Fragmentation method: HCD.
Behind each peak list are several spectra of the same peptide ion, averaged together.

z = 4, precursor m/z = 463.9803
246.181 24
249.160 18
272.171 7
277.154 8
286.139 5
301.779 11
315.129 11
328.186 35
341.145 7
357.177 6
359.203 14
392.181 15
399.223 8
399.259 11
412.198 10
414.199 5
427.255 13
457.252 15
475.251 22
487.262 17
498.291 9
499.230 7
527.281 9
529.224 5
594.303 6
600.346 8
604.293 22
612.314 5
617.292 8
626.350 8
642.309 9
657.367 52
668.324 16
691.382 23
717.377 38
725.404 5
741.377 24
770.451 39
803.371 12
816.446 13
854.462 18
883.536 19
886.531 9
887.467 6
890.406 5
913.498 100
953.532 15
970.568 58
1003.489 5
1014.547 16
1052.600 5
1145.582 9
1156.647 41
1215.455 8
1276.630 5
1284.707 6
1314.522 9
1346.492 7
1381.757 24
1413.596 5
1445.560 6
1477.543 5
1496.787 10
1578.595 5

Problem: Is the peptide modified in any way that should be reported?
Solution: Yes: phosphorylation on S7.

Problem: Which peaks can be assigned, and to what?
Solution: 272.171 = y2, 359.203 = y3, 487.262 = y4, 600.346 = y5, 657.367 = y6, 770.451 = y7, 883.536 = y8, 277.154 = b2, 392.181 = b3, 617.292 = b5, 803.371 = b6, 249.160 = a2, 341.145 = DPQ internal, 412.198 = PQW internal

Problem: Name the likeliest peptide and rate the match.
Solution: YLDPQWS[+79.9663]IIGIQSPR (0.99)

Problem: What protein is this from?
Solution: Enterobactin synthase component F (entF, P11454), residues 1087 to 1101.

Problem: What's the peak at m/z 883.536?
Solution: The ion at m/z 883.536 is y8, corresponding to the last 8 residues (IIGIQSPR), charge 1+.